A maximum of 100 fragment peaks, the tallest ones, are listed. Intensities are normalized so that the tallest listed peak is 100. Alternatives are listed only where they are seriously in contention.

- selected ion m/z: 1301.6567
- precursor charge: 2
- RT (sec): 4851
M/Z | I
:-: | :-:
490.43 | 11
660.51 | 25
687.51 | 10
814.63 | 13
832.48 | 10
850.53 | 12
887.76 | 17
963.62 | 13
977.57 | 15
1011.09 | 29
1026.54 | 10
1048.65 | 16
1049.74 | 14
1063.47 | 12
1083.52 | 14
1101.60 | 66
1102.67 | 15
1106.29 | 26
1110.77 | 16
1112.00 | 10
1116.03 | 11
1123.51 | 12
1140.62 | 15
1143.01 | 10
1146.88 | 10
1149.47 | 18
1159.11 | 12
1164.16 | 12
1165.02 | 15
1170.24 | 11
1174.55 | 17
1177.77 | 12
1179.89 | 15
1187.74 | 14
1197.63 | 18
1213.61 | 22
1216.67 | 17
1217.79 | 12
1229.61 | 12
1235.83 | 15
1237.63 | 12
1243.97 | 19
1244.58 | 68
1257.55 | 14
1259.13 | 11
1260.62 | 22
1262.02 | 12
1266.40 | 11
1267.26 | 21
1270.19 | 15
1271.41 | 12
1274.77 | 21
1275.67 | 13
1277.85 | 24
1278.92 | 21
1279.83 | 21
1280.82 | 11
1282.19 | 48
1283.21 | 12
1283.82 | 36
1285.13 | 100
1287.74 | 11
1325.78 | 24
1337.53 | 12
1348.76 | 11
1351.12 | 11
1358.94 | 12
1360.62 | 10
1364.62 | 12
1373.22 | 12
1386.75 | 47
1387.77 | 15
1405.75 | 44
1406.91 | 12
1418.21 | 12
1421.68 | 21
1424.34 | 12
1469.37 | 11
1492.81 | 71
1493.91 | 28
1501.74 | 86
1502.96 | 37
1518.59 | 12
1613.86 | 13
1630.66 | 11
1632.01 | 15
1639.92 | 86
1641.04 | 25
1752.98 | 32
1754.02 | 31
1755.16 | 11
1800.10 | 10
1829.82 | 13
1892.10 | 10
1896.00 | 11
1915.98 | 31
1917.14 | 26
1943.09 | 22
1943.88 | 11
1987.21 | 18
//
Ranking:
1) SSVKTLAYLFSGAQTAEAEASSGGAAK (99%)
Modifications: none | Molecular formula: C112H180N30O41 | Calculated monoisotopic mass: 2601.2922 Da | Backbone bonds with an ion: 10 of 26 | Protein: Myosin-2 (Myh2, G3UW82) | Residues: 615-641 | Taxon: Mus musculus | Residues the ladder does not order: S1-A7, Q14-T15, E17-S21, S22-K27
Peak identities:
mz,ion
490.43,y6
687.51,b7
832.48,b8-H2O
850.53,b8
963.62,b9
977.57,y11
1048.65,y12
1110.77,b10
1197.63,b11
1277.85,y14
1278.92,y14 isotope
1325.78,b13
1348.76,y15
1405.75,y16
1406.91,y16 isotope
1492.81,y17
1493.91,y17 isotope
1639.92,y18
1641.04,y18 isotope
1752.98,y19
1754.02,y19 isotope
1915.98,y20
1917.14,y20 isotope

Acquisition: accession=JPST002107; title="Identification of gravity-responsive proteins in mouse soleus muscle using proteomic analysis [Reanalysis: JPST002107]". The sample under study is from Mus musculus. Digest: trypsin. Fragmentation was carried out by CID, with LTQ Orbitrap Elite as the instrument. Low-resolution MS/MS; allow 0.5 m/z on fragment masses.